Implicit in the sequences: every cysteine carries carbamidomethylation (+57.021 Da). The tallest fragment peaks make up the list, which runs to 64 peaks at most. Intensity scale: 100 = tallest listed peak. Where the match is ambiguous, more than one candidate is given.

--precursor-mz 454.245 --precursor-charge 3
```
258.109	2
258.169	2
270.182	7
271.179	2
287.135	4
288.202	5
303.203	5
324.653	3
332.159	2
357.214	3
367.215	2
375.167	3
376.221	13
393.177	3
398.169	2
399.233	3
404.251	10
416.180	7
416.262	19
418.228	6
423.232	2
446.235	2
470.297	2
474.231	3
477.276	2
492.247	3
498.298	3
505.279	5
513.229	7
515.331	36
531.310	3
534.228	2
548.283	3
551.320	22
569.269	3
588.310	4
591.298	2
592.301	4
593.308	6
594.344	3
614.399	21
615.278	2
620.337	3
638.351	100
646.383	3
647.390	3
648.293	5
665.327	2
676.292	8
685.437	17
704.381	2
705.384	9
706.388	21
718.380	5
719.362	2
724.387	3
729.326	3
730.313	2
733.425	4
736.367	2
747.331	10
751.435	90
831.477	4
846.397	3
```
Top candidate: TGQEPYAVVQLR (prob. 99%)
Chemical formula: C60H97N17O19 | Calculated mass: 1359.7147 Da | Bond coverage: 8 of 11 | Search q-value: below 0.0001 | Protein match: Methylenetetrahydrofolate--tRNA-(uracil-5-)-methyltransferase TrmFO (trmFO, Q9S449) | Location: 258-269 | Organism: Myxococcus xanthus
Explained peaks:
258.169: y(4)(2+)
271.179: y(2)-17
287.135: b(3)
288.202: y(2)
332.159: int. PYA
398.169: b(4)-18
399.233: y(3)-17
416.180: b(4)
416.262: y(3)
498.298: y(4)-17
513.229: b(5)
515.331: y(4)
614.399: y(5)
676.292: b(6)
685.437: y(6)
729.326: b(7)-18
730.313: b(7)-17
747.331: b(7)
831.477: y(7)-17
846.397: b(8)
Further peaks fit a co-eluting peptide: GVISFTGVK (2+, m/z 454.27): b(3) 270.182, y(3) 303.203, b(4) 357.214, y(4) 404.251, y(5) 551.320, y(6) 638.351, y(7) 751.435

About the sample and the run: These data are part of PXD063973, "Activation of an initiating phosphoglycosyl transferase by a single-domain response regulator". The sample originates from Myxococcus xanthus DK 1622. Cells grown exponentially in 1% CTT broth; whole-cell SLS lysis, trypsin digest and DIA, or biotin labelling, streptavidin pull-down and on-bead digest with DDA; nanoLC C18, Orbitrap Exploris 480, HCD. The sample: strain: DK1622 background; material: cells. Digestion enzyme: trypsin. Instrument: Orbitrap Exploris 480; fragmentation: HCD.